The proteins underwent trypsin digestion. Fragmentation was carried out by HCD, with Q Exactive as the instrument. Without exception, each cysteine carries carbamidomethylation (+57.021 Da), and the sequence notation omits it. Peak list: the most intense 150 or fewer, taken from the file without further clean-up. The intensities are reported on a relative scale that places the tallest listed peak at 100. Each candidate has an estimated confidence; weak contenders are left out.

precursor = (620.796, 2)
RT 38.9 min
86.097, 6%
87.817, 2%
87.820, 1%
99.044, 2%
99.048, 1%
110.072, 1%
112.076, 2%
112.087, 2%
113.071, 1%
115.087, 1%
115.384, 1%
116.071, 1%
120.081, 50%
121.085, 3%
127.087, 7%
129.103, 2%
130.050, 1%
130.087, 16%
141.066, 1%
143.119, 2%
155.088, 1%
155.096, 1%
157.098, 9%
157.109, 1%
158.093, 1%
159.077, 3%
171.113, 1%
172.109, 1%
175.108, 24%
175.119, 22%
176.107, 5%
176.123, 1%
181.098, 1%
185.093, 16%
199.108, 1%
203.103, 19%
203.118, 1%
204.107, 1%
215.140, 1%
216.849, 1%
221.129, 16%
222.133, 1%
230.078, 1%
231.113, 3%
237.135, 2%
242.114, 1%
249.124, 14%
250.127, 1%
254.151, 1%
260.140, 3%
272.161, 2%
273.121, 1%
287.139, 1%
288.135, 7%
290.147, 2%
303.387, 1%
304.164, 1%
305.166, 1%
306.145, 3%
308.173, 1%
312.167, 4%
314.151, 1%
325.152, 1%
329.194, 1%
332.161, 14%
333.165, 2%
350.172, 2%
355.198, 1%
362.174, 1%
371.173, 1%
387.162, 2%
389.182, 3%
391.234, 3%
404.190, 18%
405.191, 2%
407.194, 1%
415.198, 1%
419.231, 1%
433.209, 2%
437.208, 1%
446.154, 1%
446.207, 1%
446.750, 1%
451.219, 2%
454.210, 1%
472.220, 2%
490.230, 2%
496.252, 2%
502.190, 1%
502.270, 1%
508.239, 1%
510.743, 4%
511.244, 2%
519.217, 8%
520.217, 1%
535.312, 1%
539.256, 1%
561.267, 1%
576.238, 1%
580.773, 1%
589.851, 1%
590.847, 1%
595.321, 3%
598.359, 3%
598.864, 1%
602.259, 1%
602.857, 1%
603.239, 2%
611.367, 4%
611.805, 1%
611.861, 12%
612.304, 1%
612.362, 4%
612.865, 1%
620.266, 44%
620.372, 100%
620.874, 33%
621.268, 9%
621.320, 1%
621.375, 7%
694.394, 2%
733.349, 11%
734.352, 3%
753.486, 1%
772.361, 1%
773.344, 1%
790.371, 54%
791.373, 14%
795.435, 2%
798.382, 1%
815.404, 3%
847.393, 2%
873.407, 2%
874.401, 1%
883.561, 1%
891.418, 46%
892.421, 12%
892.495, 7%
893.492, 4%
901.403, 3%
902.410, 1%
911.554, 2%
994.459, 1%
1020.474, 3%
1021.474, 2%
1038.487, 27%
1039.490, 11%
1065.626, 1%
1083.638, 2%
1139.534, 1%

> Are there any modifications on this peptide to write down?
No modifications to list.

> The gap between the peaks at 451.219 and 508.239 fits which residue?
A difference of 57.020 is observed; it matches glycine (G), residue mass 57.021.

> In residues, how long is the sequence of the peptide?
Residue count: 11.

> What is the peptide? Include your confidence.
TTFTGITDNDR
Confidence: near certain, 99%
Competing matches: -

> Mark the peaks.
ion	m/z
imm. L/I	86.10
imm. R-NH3	112.09
imm. F	120.08
imm. F isotope	121.09
int(TG-H2O)	141.07
int(GI-CO)	143.12
y1-H2O	157.11
y1-NH3	158.09
int(TG)	159.08
int(GI)	171.11
a2	175.11
y1	175.12
y1 isotope	176.12
b2-H2O	185.09
b2	203.10
b2 isotope	204.11
int(IT)	215.14
int(TF-CO)	221.13
int(TF-CO) isotope	222.13
int(DN)	230.08
int(TF-H2O)	231.11
int(TF)	249.12
int(TF) isotope	250.13
int(TGI-H2O)	254.15
int(TGI)	272.16
y2-NH3	273.12
int(FTG-H2O)	288.14
y2	290.15
int(FTG)	306.15
b3-H2O	332.16
b3-H2O isotope	333.17
b3	350.17
y3-NH3	387.16
y3	404.19
y3 isotope	405.19
int(TFTG)	407.19
int(FTGI)	419.23
b4-H2O	433.21
y8-H2O^2+	437.21
int(TDND)	446.15
b4	451.22
b5-H2O	490.23
y4-NH3	502.19
b5	508.24
y9-H2O^2+	510.74
y9-H2O^2+ isotope	511.24
y4	519.22
y4 isotope	520.22
y10-H2O^2+	561.27
y5-H2O	602.26
y5-NH3	603.24
y6	733.35
y6 isotope	734.35
y7-H2O	772.36
y7-NH3	773.34
y7	790.37
y7 isotope	791.37
y8-H2O	873.41
y8	891.42
y8 isotope	892.42
y9-H2O	1020.47
y9-H2O isotope	1021.47
y9	1038.49
y9 isotope	1039.49
y10	1139.53

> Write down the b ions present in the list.
b2, b3, b4 and b5.